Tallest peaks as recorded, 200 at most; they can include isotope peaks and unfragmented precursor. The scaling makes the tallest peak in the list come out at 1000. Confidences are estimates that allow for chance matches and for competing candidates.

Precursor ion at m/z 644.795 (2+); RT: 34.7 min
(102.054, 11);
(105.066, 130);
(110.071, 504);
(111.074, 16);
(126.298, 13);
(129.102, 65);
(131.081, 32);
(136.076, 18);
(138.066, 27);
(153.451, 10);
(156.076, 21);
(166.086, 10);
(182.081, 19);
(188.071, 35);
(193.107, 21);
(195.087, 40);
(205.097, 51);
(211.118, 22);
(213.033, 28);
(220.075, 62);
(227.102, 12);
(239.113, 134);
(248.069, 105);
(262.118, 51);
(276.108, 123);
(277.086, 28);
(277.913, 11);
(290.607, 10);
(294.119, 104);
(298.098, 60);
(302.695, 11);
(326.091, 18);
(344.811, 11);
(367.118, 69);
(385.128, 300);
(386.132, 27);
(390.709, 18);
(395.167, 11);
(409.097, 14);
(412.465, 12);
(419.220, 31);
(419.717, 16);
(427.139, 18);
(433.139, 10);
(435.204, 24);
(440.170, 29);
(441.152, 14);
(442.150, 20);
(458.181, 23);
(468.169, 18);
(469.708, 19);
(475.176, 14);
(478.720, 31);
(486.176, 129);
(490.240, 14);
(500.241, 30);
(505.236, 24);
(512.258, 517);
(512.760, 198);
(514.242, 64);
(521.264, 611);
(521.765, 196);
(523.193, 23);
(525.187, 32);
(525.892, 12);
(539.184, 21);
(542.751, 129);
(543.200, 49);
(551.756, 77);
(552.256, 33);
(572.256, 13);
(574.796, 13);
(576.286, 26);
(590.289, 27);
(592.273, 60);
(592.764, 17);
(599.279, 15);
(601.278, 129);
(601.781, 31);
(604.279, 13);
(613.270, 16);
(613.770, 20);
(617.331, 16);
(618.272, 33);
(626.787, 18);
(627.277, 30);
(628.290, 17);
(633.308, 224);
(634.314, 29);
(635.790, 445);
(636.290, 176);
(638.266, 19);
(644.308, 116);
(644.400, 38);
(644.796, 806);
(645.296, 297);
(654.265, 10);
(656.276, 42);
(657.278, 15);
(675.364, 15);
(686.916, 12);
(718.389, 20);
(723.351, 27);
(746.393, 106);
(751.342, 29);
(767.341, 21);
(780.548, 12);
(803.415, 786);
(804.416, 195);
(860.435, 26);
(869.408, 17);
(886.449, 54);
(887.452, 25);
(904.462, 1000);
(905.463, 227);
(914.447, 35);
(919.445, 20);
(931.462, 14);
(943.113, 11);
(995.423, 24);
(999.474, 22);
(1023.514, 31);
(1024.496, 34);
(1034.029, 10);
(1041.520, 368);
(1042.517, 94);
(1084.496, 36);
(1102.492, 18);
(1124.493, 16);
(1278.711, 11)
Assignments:
- y9, 904.462
- precursor++, 644.796
- y8, 803.415
- y10++, 521.264
- y10-H2O++, 512.258
- imm H, 110.071
- precursor-H2O++, 635.790
- y10, 1041.520
- b3, 385.128
- precursor++ isotope, 645.296
- y9 isotope, 905.463
- y6, 633.308
- y10-H2O++ isotope, 512.760
- y10++ isotope, 521.765
- y8 isotope, 804.416
- precursor-H2O++ isotope, 636.290
- internal-HT, 239.113
- y11++, 601.278
- b4, 486.176
- b11++, 542.751
- y7, 746.393
- b2, 248.069
- y10 isotope, 1042.517
- b3-H2O, 367.118
- b10++, 514.242
- a2, 220.075
- internal-C(+57.02)H, 298.098
- y11-H2O++, 592.273
- y9-H2O, 886.449
- y1, 205.097
- y2, 262.118
- b5, 543.200
- b6, 656.276
- b11, 1084.496
- y10-NH3, 1024.496
- b5-H2O, 525.187
- y11++ isotope, 601.781
- y10-H2O, 1023.514
- b9++, 478.720
- y6 isotope, 634.314
- b3 isotope, 386.132
- y5, 576.286
- y9-H2O isotope, 887.452
- b8++, 435.204
- b10-H2O++, 505.236
- a4, 458.181
- internal-HT-CO, 211.118
- b6-H2O, 638.266
- b4-H2O, 468.169
- a6, 628.290
- y11-NH3++, 592.764
- b8, 869.408
- imm H isotope, 111.074
- b6 isotope, 657.278
Matches: {"SC(+57.02)HTGLGRSAGW": "99%"}
Mods: carbamidomethylation on C2
Elemental formula: C53H81N19O17S
Cleavages seen: 11 of 11
Stretches of unproven order: none

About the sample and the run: Organism: Homo sapiens. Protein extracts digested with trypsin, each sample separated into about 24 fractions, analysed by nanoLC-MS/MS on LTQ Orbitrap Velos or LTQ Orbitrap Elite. Fragmentation used: HCD.